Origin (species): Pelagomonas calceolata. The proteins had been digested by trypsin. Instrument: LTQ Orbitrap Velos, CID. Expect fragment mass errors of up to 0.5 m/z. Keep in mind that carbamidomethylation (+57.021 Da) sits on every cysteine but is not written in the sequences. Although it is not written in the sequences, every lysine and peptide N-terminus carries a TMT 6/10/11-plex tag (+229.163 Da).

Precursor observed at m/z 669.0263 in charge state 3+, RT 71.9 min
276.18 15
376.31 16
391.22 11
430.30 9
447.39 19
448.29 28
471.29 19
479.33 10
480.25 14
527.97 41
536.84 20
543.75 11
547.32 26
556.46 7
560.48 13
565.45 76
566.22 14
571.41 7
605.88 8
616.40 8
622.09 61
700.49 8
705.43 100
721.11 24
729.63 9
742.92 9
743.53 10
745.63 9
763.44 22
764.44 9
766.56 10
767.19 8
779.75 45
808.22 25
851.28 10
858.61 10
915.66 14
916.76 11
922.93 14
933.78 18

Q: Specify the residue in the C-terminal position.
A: R = arginine.

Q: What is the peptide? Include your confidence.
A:
1. AESVLETLGLSEVGDTR (confidence 99%)

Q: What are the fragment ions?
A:
ion	m/z
y2	276.18
y3	391.22
y4	448.29
y5	547.32
y7	763.44
b2	430.30
b4	616.40
b6	858.61
b8^2	536.84
b9^2	565.45
b10^2	622.09
b13^2	779.75
b14^2	808.22
b8-18^2	527.97
b9-18^2	556.46
b12-18^2	721.11
y7 13C	764.44

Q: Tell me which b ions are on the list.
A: b2, b4, b6, b8, b9, b10, b13 and b14.

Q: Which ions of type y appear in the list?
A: y2, y3, y4, y5 and y7.

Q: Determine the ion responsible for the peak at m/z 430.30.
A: What appears at m/z 430.30 is b2, namely the first 2 residues (AE), charge 1+.

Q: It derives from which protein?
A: ABC transporter domain-containing protein (PCAL00307_LOCUS21126, A0A7S4EDP9), residues 127 to 143.